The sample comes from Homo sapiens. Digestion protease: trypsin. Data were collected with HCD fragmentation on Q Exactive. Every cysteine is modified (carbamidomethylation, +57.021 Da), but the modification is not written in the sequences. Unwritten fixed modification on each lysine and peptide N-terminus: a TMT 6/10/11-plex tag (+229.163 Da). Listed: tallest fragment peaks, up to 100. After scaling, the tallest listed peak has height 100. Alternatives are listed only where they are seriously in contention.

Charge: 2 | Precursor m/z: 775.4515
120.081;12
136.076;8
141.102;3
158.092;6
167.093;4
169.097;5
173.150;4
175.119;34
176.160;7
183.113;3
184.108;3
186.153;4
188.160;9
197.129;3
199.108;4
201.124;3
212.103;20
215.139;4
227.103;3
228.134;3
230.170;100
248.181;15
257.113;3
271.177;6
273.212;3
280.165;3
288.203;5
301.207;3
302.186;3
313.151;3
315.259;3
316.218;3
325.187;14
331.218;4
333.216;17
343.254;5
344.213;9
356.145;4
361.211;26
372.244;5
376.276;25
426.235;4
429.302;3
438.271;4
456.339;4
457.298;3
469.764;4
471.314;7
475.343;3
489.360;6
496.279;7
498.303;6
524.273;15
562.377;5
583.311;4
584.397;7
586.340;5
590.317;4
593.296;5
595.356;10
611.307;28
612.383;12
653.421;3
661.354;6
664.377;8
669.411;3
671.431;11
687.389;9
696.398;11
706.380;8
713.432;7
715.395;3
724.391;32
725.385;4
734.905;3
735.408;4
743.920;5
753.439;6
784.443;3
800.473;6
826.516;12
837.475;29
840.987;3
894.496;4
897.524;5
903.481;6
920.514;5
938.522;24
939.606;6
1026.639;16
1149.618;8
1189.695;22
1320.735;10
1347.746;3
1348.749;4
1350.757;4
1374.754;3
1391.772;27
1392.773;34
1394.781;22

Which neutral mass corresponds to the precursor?
Applying (m/z − 1.00728) × 2 yields 1548.888 Da.

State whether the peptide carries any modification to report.
None.

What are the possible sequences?
1. MYSIITPNILR, confident

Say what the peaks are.
175.12,y1 +R
288.20,y2 +L
612.38,y5 +PNI
713.43,y6 +T
826.52,y7 +I
939.61,y8 +I
1026.64,y9 +S
1189.70,y10 +Y
595.36,y10^2
361.21,b1 +M
524.27,b2 +Y
611.31,b3 +S
724.39,b4 +I
837.48,b5 +I
938.52,b6 +T
1149.62,b8 +PN
158.09,y1-NH3
271.18,y2-NH3
498.30,y4-NH3
696.40,y6-NH3
586.34,y10-H2O^2
593.30,b3-H2O
706.38,b4-H2O
920.51,b6-H2O
333.22,a1
496.28,a2
583.31,a3
183.11,int SI-H2O
184.11,int PN-CO
197.13,int IT-H2O
199.11,int TP
201.12,int SI
212.10,int PN
215.14,int IT
228.13,int NI
313.15,int TPN
325.19,int PNI
426.24,int ITPN
438.27,int PNIL
136.08,Imm-Y
230.17,tag ion